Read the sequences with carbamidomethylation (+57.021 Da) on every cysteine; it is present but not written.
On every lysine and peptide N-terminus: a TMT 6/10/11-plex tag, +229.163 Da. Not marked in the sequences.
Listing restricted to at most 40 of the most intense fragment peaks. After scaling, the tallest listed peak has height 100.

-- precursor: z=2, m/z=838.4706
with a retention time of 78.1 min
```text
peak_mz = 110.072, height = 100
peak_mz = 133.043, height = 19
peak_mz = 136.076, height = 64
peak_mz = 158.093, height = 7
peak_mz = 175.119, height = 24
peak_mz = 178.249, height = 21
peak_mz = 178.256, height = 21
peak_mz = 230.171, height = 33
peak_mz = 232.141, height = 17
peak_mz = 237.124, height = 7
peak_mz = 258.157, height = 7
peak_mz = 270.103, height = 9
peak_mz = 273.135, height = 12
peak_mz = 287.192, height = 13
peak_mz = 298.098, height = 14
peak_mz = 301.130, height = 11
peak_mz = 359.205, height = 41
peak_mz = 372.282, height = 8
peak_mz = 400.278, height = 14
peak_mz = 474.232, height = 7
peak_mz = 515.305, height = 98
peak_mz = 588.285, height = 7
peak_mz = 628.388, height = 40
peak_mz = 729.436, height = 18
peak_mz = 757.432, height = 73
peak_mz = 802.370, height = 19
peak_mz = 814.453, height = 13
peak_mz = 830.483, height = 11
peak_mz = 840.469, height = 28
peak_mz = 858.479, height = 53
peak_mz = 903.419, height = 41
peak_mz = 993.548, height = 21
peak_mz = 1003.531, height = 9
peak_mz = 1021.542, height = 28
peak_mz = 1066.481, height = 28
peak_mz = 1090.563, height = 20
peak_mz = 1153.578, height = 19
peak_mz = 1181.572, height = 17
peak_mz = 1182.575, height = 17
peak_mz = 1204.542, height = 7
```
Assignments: 588.285: b4, 230.171: intact tag
Possible identities: {"AGDDAAGLAISEK": "possible, 60%"}
Precursor neutral mass: 1674.927 Da

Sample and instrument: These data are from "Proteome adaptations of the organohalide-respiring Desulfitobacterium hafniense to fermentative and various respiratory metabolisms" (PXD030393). Sample origin: Desulfitobacterium hafniense DCB-2. For digestion, trypsin was used. Instrument: Orbitrap Fusion Lumos, HCD.